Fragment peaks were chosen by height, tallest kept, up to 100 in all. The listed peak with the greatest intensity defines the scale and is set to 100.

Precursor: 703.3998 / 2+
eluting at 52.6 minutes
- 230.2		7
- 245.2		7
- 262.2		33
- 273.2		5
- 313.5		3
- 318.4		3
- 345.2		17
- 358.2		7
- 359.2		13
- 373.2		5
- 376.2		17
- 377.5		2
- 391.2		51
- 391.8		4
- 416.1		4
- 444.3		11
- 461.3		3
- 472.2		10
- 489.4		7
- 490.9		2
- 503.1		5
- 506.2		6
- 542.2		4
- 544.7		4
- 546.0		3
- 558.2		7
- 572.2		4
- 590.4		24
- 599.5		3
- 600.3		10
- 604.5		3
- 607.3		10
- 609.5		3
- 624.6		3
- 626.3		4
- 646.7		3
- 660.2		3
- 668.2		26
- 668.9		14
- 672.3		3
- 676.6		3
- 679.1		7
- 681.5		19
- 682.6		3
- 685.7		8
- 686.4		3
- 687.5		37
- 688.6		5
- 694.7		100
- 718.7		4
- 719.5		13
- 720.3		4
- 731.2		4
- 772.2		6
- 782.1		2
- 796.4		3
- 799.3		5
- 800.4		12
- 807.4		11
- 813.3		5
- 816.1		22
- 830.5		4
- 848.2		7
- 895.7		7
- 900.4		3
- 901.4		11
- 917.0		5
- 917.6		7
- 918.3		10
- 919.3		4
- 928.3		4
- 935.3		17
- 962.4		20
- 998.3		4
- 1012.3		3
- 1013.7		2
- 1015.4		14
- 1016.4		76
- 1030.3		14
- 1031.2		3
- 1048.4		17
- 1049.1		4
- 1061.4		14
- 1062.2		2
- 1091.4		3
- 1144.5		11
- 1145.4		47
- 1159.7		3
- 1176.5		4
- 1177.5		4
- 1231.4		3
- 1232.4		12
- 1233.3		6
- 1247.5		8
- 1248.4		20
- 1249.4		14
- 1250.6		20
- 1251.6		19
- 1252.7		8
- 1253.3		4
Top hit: (tmt)-DVNEETIK(tmt) 0.99
Elemental formula: C55[13C]8H106N12[15N]2O21; Cleavages seen: 7 of 7; Species: Mus musculus; Stretches of unproven order: none
Annotated peaks:
* 345.2 = b1
* 358.2 = y1-18
* 359.2 = y1-17
* 376.2 = y1
* 444.3 = b2
* 472.2 = y2-17
* 489.4 = y2
* 558.2 = b3
* 590.4 = y3
* 687.5 = b4
* 688.6 = b4 isotope
* 694.7 = p-18(2+)
* 719.5 = y4
* 720.3 = y4 isotope
* 799.3 = b5-17
* 816.1 = b5
* 830.5 = y5-18
* 900.4 = b6-17
* 917.6 = b6
* 962.4 = y6
* 1030.3 = b7
* 1031.2 = b7 isotope
* 1061.4 = y7
* 1062.2 = y7 isotope

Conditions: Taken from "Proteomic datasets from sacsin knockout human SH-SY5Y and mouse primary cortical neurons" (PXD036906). organism=Mus musculus. The enzyme used for digestion was trypsin. The method of fragmentation was CID. Fragments were measured at unit resolution, so match them within 0.5 m/z.